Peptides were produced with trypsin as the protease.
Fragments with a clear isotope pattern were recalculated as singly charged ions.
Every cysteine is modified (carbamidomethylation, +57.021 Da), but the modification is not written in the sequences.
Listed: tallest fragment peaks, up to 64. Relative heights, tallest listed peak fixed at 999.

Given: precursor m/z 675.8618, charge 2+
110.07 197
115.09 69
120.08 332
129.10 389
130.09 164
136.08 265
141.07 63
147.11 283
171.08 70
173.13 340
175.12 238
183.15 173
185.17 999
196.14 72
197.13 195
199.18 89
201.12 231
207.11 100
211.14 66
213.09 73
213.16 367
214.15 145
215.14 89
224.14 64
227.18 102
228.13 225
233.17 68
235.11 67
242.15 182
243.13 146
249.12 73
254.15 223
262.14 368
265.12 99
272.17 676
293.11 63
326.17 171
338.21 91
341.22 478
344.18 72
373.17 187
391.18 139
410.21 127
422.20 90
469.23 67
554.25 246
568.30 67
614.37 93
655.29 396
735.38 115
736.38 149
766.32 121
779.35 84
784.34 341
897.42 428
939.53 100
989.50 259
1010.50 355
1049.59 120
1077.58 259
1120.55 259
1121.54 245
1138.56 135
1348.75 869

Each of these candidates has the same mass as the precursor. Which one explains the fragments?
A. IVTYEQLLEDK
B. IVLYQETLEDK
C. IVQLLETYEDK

C fits best.

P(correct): 99%
Annotated peaks: a2 = 185.17; b3 = 341.22; y7 = 897.42; y5 = 655.29; y1-H2O = 129.10; y2 = 262.14; b2 = 213.16; y8 = 1010.50; y6 = 784.34; y1 = 147.11; imm. Y = 136.08; y9-H2O = 1120.55; y4 = 554.25; y9-NH3 = 1121.54; internal-VQ = 228.13; y3-H2O = 373.17; internal-QL = 242.15; internal-LET-H2O = 326.17; y1-NH3 = 130.09; internal-LE = 243.13; internal-QL-CO = 214.15; y3 = 391.18; y9 = 1138.56; y6-H2O = 766.32; internal-LL = 227.18; internal-TY = 265.12; internal-LL-CO = 199.18; internal-LE-CO = 215.14; internal-LET = 344.18; internal-YE = 293.11